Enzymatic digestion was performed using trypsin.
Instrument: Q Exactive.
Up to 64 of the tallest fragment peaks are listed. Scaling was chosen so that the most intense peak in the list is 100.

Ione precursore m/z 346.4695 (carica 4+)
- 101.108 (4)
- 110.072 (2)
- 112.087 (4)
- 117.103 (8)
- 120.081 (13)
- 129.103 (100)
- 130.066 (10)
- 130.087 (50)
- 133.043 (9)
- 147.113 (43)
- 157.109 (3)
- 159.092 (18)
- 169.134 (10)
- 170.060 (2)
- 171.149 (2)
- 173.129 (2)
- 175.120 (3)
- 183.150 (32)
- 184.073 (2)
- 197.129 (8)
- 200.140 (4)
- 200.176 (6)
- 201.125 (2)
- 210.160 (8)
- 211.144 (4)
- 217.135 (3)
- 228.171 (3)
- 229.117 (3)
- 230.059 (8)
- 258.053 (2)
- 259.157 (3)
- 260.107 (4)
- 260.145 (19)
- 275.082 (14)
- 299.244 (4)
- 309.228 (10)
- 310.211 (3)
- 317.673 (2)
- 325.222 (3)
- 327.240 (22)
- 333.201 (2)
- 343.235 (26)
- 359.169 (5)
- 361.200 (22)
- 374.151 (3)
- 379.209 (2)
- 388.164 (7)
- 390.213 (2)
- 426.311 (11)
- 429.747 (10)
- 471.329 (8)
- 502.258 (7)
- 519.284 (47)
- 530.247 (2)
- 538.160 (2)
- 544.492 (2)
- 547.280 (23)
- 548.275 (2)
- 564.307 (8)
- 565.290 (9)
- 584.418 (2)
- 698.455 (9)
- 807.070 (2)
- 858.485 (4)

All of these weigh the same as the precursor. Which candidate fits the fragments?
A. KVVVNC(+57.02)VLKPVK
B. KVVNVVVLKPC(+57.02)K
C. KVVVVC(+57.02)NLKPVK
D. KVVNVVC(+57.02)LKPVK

C.

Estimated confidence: 99%
What each peak is: 147.113 = y1 | 343.235 = y3 | 471.329 = y4 | 584.418 = y5 | 698.455 = y6 | 858.485 = y7 | 429.747 = y7++ | 228.171 = b2 | 327.240 = b3 | 426.311 = b4 | 129.103 = y1-H2O | 130.087 = y1-NH3 | 325.222 = y3-H2O | 210.160 = b2-H2O | 211.144 = b2-NH3 | 309.228 = b3-H2O | 310.211 = b3-NH3 | 101.108 = a1 | 200.176 = a2 | 299.244 = a3 | 374.151 = int(VC(+57.02)N) | 388.164 = int(C(+57.02)NL) | 133.043 = immonium C(cam)